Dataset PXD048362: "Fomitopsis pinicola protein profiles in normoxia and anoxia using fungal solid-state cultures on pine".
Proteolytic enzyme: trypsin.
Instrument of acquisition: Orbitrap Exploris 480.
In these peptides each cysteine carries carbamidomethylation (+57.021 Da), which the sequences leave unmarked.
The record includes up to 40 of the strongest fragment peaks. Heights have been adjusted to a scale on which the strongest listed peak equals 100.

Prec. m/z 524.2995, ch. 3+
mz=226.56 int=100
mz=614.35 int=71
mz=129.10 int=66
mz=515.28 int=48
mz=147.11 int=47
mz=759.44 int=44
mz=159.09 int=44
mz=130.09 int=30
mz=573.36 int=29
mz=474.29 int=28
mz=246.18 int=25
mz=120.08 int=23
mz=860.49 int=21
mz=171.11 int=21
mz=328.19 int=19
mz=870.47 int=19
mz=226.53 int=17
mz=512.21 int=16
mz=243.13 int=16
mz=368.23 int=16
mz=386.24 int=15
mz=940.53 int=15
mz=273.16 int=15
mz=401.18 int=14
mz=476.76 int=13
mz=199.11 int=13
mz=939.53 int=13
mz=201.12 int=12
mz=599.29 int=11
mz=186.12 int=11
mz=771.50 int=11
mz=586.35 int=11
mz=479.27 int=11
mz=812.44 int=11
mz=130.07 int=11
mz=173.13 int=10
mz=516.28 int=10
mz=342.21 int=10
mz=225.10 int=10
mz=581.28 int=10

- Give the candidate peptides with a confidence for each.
  SGKLEVPTWVDIVK
Confidence: firm, 99%

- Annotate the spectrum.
  129.10 = y1-H2O; 130.09 = y1-NH3; 147.11 = y1; 159.09 = immonium W; 171.11 = internal PT-CO; 186.12 = internal GK; 199.11 = internal PT; 243.13 = internal LE; 246.18 = y2; 273.16 = b3; 328.19 = internal VDI; 368.23 = b4-H2O; 386.24 = b4; 401.18 = internal WVD; 474.29 = y4; 479.27 = y8++; 515.28 = b5; 573.36 = y5; 586.35 = a6; 614.35 = b6; 759.44 = y6; 812.44 = b8; 860.49 = y7; 939.53 = y8-H2O; 940.53 = y8-H2O iso1

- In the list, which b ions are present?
  b3, b4, b5, b6 and b8.

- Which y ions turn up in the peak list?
  y1, y2, y4, y5, y6, y7 and y8.

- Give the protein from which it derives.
  40S ribosomal protein S19 (DAEQUDRAFT_661685, A0A165TUN6, Daedalea quercina), residues 23 to 36; number of other genes with the same peptide: 1.

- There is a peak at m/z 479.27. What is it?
  That peak, m/z 479.27, is y8++: the last 8 residues (PTWVDIVK), charge 2+.